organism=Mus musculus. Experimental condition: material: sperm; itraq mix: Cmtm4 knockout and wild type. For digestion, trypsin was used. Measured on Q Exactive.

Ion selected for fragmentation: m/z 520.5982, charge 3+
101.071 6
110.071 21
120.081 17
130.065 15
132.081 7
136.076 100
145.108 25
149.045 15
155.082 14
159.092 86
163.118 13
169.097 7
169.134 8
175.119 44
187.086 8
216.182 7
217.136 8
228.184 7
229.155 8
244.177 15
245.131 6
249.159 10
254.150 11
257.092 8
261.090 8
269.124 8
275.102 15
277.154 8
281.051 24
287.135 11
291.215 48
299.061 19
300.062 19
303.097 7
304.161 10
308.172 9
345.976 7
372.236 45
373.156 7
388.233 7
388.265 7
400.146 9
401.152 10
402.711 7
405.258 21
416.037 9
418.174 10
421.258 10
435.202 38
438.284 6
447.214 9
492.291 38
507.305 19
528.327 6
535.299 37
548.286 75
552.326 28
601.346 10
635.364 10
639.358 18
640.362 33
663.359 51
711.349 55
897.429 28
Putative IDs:
  [iTRAQ4plex]-VQYQWYLMER | 99%
Modified residues: an iTRAQ 4-plex tag on the N-terminus; Molecular formula: C70[13C]3H106N17[15N]O18S; Calculated monoisotopic mass: 1558.7724 Da; Error: +0.2 ppm; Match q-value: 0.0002; Species: Mus musculus; Precursor neutral mass: 1558.773 Da
Peak annotations:
175.12,y1
304.16,y2
435.20,y3
548.29,y4
711.35,y5
897.43,y6
244.18,b1
372.24,b2
535.30,b3
663.36,b4
287.14,y2-NH3
418.17,y3-NH3
216.18,a1
507.31,a3
635.36,a4
217.14,LM-CO internal
245.13,LM internal
249.16,YL-CO internal
261.09,ME internal
277.15,YL internal
101.07,immonium Q
136.08,immonium Y
159.09,immonium W
145.11,tag ion